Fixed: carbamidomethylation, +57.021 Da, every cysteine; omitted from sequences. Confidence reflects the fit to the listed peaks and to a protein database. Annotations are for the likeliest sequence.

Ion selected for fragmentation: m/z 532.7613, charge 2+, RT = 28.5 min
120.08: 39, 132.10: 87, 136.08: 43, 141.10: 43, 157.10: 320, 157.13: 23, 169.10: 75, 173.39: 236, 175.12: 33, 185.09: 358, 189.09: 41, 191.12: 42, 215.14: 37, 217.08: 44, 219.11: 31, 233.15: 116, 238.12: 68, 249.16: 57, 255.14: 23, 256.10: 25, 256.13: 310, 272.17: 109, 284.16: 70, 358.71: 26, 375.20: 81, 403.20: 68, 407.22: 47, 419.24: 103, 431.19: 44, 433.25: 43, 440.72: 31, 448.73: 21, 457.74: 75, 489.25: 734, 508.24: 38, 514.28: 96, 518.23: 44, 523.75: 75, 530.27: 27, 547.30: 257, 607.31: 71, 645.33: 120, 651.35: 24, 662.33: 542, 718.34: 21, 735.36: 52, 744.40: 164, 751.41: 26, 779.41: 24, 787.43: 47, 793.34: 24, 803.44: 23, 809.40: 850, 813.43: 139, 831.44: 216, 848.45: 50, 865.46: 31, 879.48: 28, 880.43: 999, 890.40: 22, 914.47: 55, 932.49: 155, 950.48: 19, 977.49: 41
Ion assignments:
175.12  y1 +R
272.17  y2 +P
419.24  y3 +F
547.30  y4 +Q
662.33  y5 +D
809.40  y6 +F
880.43  y7 +A
440.72  y7^2+
977.49  y8 +P
489.25  y8^2+
185.09  b2 +SP
256.13  b3 +A
403.20  b4 +F
518.23  b5 +D
793.34  b7 +QF
890.40  b8 +P
255.14  y2-NH3
530.27  y4-NH3
238.12  b3-H2O
157.10  a2
375.20  a4
523.75  prec-H2O^2+
141.10  int(PA-CO)
169.10  int(PA)
191.12  int(AF-CO)
219.11  int(AF)
431.19  int(PAFD)
120.08  imm(F)
Possible identities:
1. SPAFDQFPR [0.99]
Modified residues: none; Elemental formula: C49H69N13O14; Calculated mass: 1063.5087 Da; Precursor mass error: -0.6 ppm; Taxon: Ferrimicrobium acidiphilum; Precursor neutral mass: 1063.508 Da; Stretches of unproven order: none

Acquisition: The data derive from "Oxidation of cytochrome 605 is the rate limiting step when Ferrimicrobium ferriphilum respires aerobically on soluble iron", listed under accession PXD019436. Origin (species): Ferrimicrobium acidiphilum DSM 19497. Protein cleavage by trypsin. Run on Orbitrap Fusion, fragmented with HCD.